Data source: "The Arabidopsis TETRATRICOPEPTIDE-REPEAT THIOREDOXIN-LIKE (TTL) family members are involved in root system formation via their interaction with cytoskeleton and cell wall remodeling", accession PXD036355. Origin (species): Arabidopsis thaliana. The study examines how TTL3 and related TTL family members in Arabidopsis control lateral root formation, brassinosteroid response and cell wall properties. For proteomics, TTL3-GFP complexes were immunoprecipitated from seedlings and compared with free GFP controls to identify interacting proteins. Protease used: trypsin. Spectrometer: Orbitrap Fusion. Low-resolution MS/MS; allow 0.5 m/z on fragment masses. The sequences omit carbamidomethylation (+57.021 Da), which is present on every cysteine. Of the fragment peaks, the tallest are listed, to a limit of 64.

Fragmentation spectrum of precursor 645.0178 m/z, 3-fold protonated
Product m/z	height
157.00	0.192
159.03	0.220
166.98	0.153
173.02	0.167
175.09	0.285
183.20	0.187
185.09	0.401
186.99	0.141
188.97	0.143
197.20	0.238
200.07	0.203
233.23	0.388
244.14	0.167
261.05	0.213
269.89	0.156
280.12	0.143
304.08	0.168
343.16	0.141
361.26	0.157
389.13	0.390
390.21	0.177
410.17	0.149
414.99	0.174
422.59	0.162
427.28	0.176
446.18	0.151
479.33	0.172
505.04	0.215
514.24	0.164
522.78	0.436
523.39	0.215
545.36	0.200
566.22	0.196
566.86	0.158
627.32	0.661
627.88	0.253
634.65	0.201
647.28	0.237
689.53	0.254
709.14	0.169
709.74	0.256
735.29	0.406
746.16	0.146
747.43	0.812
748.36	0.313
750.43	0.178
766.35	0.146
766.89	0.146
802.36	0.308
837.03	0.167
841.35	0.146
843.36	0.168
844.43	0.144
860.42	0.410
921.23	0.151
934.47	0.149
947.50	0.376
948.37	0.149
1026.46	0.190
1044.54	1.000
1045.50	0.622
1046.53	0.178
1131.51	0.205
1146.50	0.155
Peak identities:
  175.09 y1
  545.36 y4
  747.43 y6
  860.42 y7
  947.50 y8
  1044.54 y9
  522.78 y9 2+
  1131.51 y10
  566.22 y10 2+
  837.03 y15 2+
  261.05 b2
  389.13 b3
  802.36 b7
  750.43 b14-H2O 2+
  233.23 a2
  361.26 a3
  748.36 y6 M+1
  948.37 y8 M+1
  1045.50 y9 M+1
Possible identities:
- FLQVSNLSPSLTTEQLR	high
Mods: none | Chemical formula: C85H141N23O28 | Monoisotopic mass: 1932.0316 Da | Share of listed intensity explained: 43% | Cleavages seen: 9 of 16 | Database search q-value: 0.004 | Observed mass: 1932.032 Da